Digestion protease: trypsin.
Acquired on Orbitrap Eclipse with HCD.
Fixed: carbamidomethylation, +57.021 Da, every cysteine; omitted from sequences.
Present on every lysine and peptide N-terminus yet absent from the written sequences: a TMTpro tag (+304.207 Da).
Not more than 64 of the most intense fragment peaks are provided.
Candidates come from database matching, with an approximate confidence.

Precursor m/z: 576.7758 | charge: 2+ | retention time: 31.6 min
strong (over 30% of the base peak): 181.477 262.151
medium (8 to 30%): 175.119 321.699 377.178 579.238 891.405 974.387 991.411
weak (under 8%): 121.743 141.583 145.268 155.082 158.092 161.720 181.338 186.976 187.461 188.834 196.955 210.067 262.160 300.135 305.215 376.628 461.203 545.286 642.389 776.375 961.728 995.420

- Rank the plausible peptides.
  PGDSDDSR
Estimated probability: 0.98
Competing matches: none

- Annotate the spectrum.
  {"175.119": "y1+", "262.151": "y2+", "377.178": "y3+", "579.238": "y5+", "776.375": "b5+", "891.405": "b6+", "158.092": "y1-NH3+", "305.215": "cleaved tag"}